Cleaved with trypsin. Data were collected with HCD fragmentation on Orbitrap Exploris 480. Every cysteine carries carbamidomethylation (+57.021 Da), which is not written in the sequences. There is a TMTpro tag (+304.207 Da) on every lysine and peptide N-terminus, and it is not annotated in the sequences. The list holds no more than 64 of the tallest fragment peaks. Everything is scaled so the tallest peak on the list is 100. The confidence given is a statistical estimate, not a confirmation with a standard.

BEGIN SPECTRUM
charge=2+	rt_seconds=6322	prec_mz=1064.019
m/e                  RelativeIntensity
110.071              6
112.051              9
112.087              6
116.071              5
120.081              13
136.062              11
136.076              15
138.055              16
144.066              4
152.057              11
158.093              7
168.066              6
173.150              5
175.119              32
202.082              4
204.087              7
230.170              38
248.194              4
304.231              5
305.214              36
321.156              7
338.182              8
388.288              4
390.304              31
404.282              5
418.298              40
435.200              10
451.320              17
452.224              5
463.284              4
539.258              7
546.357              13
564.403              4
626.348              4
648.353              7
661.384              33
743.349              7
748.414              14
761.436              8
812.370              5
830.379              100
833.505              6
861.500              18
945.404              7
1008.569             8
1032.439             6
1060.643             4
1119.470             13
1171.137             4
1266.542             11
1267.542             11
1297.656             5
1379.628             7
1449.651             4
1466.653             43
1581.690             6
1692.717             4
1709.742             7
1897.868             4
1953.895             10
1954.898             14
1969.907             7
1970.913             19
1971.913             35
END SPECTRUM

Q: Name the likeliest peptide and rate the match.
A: LQDSLFSSDSGFSNYR
Estimated probability: 99%
Other contenders: nothing close

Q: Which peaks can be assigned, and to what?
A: Imm-R-NH3 = 112.087, Imm-F = 120.081, Imm-Y = 136.076, y1-NH3 = 158.093, y1 = 175.119, internal-SN = 202.082, whole tag = 305.214, y2-NH3 = 321.156, y2 = 338.182, a1 = 390.304, b1 = 418.298, y3-NH3 = 435.200, y3 = 452.224, y4 = 539.258, b2 = 546.357, b3 = 661.384, y6 = 743.349, b4 = 748.414, y7-H2O = 812.370, y7 = 830.379, a5 = 833.505, b5 = 861.500, y8 = 945.404, b6 = 1008.569, y9 = 1032.439, y10 = 1119.470, y11 = 1266.542, y11 iso1 = 1267.542, b9 = 1297.656, y12 = 1379.628, y13 = 1466.653, y14 = 1581.690, y15-NH3 = 1692.717, y15 = 1709.742

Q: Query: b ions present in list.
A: b1, b2, b3, b4, b5, b6 and b9.

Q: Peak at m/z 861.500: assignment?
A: m/z 861.500 = b5; the first 5 residues (LQDSL), charge 1+.